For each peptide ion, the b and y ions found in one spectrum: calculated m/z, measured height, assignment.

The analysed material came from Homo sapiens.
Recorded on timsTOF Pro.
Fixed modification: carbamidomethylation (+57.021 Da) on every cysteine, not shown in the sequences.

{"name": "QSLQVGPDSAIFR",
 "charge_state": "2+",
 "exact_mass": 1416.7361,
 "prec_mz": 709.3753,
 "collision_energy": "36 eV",
 "masses": [862.442, 805.420, 556.309, 961.510, 457.241, 1202.653, 593.341],
 "heights": [9999, 9013, 7529, 7529, 7284, 7035, 6049],
 "ann": ["y8", "y7", "b5", "y9", "b4", "y11", "y5"]}

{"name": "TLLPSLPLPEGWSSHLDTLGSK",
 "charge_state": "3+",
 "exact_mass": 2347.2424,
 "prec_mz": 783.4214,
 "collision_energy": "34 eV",
 "masses": [813.910, 870.468, 1067.563, 962.494, 644.320, 1011.021, 862.436, 757.368, 620.325, 918.978, 505.298, 1044.532, 479.254, 733.409, 1230.611, 625.392, 1513.728, 328.223, 864.970],
 "heights": [9999, 4126, 3664, 3596, 3564, 3464, 3235, 3069, 3003, 2871, 2839, 2607, 2376, 2145, 1914, 1815, 1352, 330, 330],
 "ann": ["y15^2", "y8", "y20^2", "y18^2", "y12^2", "y19^2", "y16^2", "y14^2", "y6", "y17^2", "y5", "y10", "y9^2", "y7", "y11", "b6", "y14", "b3", "b16^2"]}

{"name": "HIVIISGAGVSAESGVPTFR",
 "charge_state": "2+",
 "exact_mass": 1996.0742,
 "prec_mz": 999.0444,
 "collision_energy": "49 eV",
 "masses": [463.303, 576.387, 1050.521, 947.567, 791.477, 763.410, 1206.611, 251.150, 350.219, 1477.801, 1334.670, 963.489, 1149.590, 720.440, 1534.786, 1421.702, 520.288, 663.419],
 "heights": [9999, 5639, 5165, 4406, 4360, 3696, 3508, 3413, 3081, 3032, 2986, 2795, 2749, 2702, 2369, 2275, 2132, 1470],
 "ann": ["b4", "b5", "y10", "b10", "b8", "y7", "y12", "b2", "b3", "b16", "y14", "y9", "y11", "b7", "y16", "y15", "y4", "b6"]}

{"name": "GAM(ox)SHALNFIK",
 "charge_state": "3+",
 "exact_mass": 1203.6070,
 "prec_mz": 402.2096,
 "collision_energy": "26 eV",
 "masses": [465.264, 842.488, 538.781, 705.429, 684.313, 929.520, 571.229, 634.392, 407.265, 798.356],
 "heights": [9999, 8490, 7538, 6347, 5873, 5634, 5239, 4841, 2856, 2619],
 "ann": ["y8^2", "y7", "y9^2", "y6", "b7", "y8", "b6", "y5", "y3", "b8"]}

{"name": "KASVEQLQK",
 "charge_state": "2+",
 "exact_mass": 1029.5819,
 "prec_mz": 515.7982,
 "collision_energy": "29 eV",
 "masses": [386.240, 884.484, 515.282, 831.457, 516.314, 643.341, 645.357, 902.494, 744.425],
 "heights": [9999, 8114, 7245, 5605, 5263, 2849, 2077, 2029, 1691],
 "ann": ["b4", "b8", "b5", "y7", "y4", "b6", "y5", "y8", "y6"]}

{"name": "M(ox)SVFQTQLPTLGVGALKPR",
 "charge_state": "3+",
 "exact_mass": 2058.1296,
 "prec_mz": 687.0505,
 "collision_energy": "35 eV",
 "masses": [554.846, 400.267, 584.388, 334.143, 740.478, 797.499, 641.409, 910.583, 951.460, 838.376, 1108.684],
 "heights": [9999, 7187, 6742, 6518, 6371, 6293, 5629, 5331, 3925, 3481, 3259],
 "ann": ["y11^2", "y3", "y5", "b3", "y7", "y8", "y6", "y9", "b8", "b7", "y11"]}

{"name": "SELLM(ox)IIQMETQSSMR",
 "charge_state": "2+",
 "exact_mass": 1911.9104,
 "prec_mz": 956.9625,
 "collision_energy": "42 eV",
 "masses": [703.370, 709.330, 1097.471, 969.413, 590.285, 608.282, 1305.643, 1210.555, 330.166, 1470.675, 816.454, 443.250, 838.372, 393.191, 1075.553, 1323.640],
 "heights": [9999, 7231, 6762, 5727, 4414, 3615, 3474, 3381, 3286, 3193, 3005, 2910, 2488, 2441, 2253, 1409],
 "ann": ["b6", "y6", "y9", "y8", "b5", "y5", "b11", "y10", "b3", "y12", "b7", "b4", "y7", "y3", "b9", "y11"]}

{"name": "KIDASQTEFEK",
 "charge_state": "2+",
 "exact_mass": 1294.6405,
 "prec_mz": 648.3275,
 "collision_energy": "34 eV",
 "masses": [1054.469, 643.341, 515.282, 357.213, 653.314, 939.442, 423.224, 744.389, 1020.500, 276.155, 781.373, 552.266, 868.405, 1167.553, 873.431, 428.250, 1149.542],
 "heights": [9999, 9438, 7641, 6347, 6347, 6069, 5732, 5673, 5620, 5561, 4831, 4213, 4045, 3484, 3371, 2978, 2416],
 "ann": ["y9", "b6", "b5", "b3", "y5", "y8", "y3", "b7", "b9", "y2", "y6", "y4", "y7", "y10", "b8", "b4", "b10"]}

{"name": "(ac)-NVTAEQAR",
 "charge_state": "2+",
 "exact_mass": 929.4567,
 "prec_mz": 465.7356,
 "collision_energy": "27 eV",
 "masses": [675.342, 574.294, 256.129, 557.257, 685.315, 774.410, 756.352],
 "heights": [9999, 9428, 6186, 4428, 2676, 2632, 2500],
 "ann": ["y6", "y5", "b2", "b5", "b6", "y7", "b7"]}

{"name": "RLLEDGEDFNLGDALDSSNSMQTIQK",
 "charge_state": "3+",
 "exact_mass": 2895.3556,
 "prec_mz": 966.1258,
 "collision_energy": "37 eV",
 "masses": [651.820, 388.255, 1204.537, 829.905, 680.331, 773.363, 512.319, 887.418, 737.844, 275.171, 930.934, 617.362, 489.303, 1031.472, 676.330, 595.278, 949.477, 684.367, 1074.988, 1302.632, 383.277, 627.346, 1123.541, 1255.061, 813.410, 1658.802, 835.434, 1238.568, 748.402, 928.437, 1075.505, 1189.548, 1036.509, 1351.652, 1422.689, 1545.718, 974.450],
 "heights": [9999, 7641, 7529, 7411, 6894, 6840, 6147, 5864, 5805, 5688, 5517, 5400, 5346, 5170, 4941, 4885, 4597, 4426, 4023, 4023, 3964, 3908, 3620, 3447, 3332, 3161, 3047, 2759, 2644, 2529, 2184, 1954, 1781, 1322, 1149, 575, 517],
 "ann": ["b11^2", "y3", "b22^2", "b15^2", "b12^2", "b14^2", "b4", "b16^2", "b13^2", "y2", "b17^2", "y5", "y4", "b19^2", "y12^2", "b10^2", "y8", "b6", "b20^2", "b11", "b3", "b5", "y10", "b23^2", "b7", "b15", "y7", "y11", "y6", "b8", "b9", "b10", "y9", "y12", "y13", "b14", "b18^2"]}

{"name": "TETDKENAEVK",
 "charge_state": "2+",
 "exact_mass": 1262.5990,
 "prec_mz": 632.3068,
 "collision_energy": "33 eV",
 "masses": [246.181, 446.261, 1033.516, 575.267, 689.346, 1117.501, 818.353, 889.390, 704.310, 932.468, 817.441],
 "heights": [9999, 8481, 6718, 6401, 6401, 6240, 5200, 5122, 3759, 1440, 800],
 "ann": ["y2", "y4", "y9", "b5", "y6", "b10", "b7", "b8", "b6", "y8", "y7"]}

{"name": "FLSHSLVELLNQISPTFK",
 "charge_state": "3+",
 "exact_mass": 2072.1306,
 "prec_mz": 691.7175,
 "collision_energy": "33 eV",
 "masses": [913.478, 692.398, 934.499, 579.314, 485.251, 685.367, 572.283, 492.282, 1026.562],
 "heights": [9999, 8944, 8842, 8525, 6840, 6528, 6103, 3684, 1053],
 "ann": ["b8", "y6", "y8", "y5", "b4", "b6", "b5", "y4", "b9"]}